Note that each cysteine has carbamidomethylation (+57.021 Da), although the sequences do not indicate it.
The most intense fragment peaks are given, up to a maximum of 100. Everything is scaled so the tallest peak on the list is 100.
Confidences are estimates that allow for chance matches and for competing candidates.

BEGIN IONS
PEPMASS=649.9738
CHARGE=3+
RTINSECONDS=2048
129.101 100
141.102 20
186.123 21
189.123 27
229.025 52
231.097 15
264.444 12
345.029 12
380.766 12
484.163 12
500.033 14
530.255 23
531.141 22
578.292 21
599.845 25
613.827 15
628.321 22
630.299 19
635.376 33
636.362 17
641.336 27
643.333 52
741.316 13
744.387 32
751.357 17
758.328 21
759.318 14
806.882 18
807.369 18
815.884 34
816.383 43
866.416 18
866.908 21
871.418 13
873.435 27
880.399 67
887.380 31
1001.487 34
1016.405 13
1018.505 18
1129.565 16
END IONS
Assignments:
- 880.399: b18(2+)
- 643.333: b7
- 816.383: b17(2+)+i
- 815.884: b17(2+)
- 1001.487: b11
- 744.387: b8
- 189.123: y2
- 873.435: b9
- 530.255: b6
- 186.123: b2
- 807.369: b17-NH3(2+)
- 751.357: b16(2+)
Putative peptide: GKEGSALTEGAKEEGGEEVA (0.85)
Modified residues: none
Monoisotopic mass: 1946.9069 Da
Mass error: -3.8 ppm
Matched intensity: 38%
Order not shown by the fragments: G1-K2, E3-A6, G10-A11, K12-G16, V19-A20

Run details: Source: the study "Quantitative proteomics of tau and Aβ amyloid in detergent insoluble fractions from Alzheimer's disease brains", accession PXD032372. The sample material stems from Homo sapiens. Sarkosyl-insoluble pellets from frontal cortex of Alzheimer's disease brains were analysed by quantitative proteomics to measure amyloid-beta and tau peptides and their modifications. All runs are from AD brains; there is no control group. Sample conditions: material: frontal cortex; clinical group: Alzheimer's disease. Protein digestion was performed with Lys-N. The fragmentation method was HCD, and the measurements were made on Orbitrap Eclipse.